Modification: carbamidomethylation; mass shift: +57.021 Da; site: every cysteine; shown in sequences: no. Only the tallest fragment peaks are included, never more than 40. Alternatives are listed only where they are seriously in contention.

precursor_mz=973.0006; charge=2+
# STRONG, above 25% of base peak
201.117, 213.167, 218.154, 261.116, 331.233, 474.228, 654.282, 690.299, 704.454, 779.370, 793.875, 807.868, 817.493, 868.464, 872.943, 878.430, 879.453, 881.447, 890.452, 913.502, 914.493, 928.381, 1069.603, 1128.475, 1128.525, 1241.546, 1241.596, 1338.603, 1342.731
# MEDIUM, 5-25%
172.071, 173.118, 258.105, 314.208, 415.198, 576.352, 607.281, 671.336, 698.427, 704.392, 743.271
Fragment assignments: y(2) +AK 218.154, y(3) +L 331.233, y(6) +PYI 704.454, y(7) +L 817.493, y(9) +HD 1069.603, y(11) +LC 1342.731, y(14)++ +LCE 872.943, b(2) +TV 201.117, b(3) +L 314.208, b(4) +C 474.228, b(9) 1128.475, b(10) +L 1241.546, b(11) +P 1338.603, b(13)++ +YI 807.868, y(15)-H2O++ 913.502
Top candidate: TVLCELCHDLPYILAK
Estimated confidence: very high
Modifications: only the fixed ones
Theoretical neutral mass: 1943.9849 Da
Precursor error: +0.9 ppm
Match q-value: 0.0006
Measured neutral mass: 1943.987 Da
Residues whose order the peaks leave open: T1-V2, L6-C7, H8-D9, Y12-I13, A15-K16

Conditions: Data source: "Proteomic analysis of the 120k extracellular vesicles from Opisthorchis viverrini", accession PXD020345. The analysed material came from Opisthorchis viverrini. Conditions of this sample: material: 120k extracellular vesicles from adult worm excretory/secretory products; medium: RPMI 1640 with 1% glucose; extract: intravesicular cargo proteins (sonication release); fraction: gel slice 4. The proteins had been digested by trypsin. Mass spectrometer used: TripleTOF 6600.